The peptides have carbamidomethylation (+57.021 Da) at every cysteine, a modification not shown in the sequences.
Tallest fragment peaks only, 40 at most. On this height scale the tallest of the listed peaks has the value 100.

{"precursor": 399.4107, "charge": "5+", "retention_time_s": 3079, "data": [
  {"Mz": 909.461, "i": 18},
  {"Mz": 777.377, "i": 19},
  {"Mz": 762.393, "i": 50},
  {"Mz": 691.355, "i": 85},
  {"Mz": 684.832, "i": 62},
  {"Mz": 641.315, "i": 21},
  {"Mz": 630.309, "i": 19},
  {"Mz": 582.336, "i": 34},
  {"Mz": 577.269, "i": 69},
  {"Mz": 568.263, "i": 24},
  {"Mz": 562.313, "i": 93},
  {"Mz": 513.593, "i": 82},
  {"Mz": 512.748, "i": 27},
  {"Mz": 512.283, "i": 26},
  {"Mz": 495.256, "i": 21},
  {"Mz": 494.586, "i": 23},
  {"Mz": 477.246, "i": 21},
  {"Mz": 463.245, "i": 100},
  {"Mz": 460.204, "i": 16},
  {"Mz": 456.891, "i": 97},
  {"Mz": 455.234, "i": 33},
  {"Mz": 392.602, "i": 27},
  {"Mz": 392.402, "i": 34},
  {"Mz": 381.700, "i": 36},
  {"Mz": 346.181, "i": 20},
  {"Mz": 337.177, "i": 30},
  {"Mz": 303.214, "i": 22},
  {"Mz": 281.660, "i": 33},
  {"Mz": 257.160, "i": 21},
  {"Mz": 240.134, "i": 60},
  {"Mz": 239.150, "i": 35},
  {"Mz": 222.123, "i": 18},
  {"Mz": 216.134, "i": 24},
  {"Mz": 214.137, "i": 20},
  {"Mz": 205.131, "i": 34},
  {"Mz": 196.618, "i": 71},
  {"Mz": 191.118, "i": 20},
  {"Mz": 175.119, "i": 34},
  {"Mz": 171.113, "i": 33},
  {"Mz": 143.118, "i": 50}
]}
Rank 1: KQPTGLSKEDFAEVCKR
Confidence: 99%
Calculated monoisotopic mass: 1992.0099 Da
Explained intensity: 80%
Bonds covered: 14 of 16
From protein: Multiple myeloma tumor-associated protein 2 (MMTAG2, Q9BU76)
Fragment annotation: 175.119 = y1, 303.214 = y2, 463.245 = y3, 562.313 = y4, 281.660 = y4^2, 691.355 = y5, 346.181 = y5^2, 762.393 = y6, 381.700 = y6^2, 909.461 = y7, 455.234 = y7^2, 512.748 = y8^2, 577.269 = y9^2, 641.315 = y10^2, 684.832 = y11^2, 456.891 = y11^3, 494.586 = y12^3, 513.593 = y13^3, 257.160 = b2, 512.283 = b5, 337.177 = y5-H2O^2, 568.263 = y9-H2O^2, 239.150 = b2-H2O, 240.134 = b2-NH3, 495.256 = b5-NH3, 143.118 = int. GL-CO, 171.113 = int. GL, 216.134 = int. SK, 460.204 = int. SKED

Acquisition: Source species: Homo sapiens. Sample conditions: strain: HEK293T; material: cells. Digestion protease: trypsin. Peptides were fragmented with HCD.